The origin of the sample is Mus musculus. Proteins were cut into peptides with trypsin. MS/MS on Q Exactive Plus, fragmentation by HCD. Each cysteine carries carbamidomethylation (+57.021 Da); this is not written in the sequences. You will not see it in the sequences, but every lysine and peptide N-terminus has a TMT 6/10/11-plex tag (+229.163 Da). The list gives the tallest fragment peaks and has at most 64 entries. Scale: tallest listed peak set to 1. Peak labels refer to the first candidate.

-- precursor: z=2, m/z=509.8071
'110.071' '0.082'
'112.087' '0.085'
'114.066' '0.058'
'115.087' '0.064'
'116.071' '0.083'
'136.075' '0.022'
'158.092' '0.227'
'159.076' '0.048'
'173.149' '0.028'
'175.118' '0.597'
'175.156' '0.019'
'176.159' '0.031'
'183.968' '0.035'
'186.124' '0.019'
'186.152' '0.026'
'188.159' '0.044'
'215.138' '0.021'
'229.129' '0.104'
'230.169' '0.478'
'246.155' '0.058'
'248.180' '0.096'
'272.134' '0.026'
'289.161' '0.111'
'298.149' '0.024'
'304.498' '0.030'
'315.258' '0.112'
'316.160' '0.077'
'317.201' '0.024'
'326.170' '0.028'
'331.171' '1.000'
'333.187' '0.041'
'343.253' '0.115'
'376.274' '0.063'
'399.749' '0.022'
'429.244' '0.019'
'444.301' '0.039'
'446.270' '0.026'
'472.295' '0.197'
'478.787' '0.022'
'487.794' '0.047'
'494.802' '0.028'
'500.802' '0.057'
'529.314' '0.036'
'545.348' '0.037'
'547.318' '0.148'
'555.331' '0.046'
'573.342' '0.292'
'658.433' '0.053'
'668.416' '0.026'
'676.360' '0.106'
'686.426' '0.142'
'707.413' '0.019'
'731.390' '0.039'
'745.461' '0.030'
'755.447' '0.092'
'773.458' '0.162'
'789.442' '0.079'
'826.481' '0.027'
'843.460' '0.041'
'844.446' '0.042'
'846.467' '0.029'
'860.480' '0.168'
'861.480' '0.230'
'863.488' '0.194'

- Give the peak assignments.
  175.118 -> y(1), 230.169 -> tag ion, 573.342 -> b(3), 158.092 -> y(1)-NH3, 472.295 -> b(2), 773.458 -> b(5), 547.318 -> y(5), 686.426 -> b(4), 343.253 -> b(1), 315.258 -> a(1), 676.360 -> y(6), 229.129 -> y(2)-NH3, 755.447 -> b(5)-H2O, 112.087 -> imm. R-NH3, 316.160 -> y(3)-NH3, 246.155 -> y(2), 500.802 -> p-H2O^2, 658.433 -> a(4), 159.076 -> internal-SA, 555.331 -> b(3)-H2O, 333.187 -> y(3), 444.301 -> a(2), 545.348 -> a(3), 745.461 -> a(5), 826.481 -> b(6)-H2O, 446.270 -> y(4), 668.416 -> b(4)-H2O, 215.138 -> internal-TL, 429.244 -> y(4)-NH3

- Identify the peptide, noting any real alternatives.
  LETLSAR
Estimated confidence: 99%

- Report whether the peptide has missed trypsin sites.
  No site was missed.

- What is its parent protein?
  Kinesin-like protein KIFC1 (Kifc1, Q9QWT9), residues 207 to 213; it is shared, with other genes numbering 2.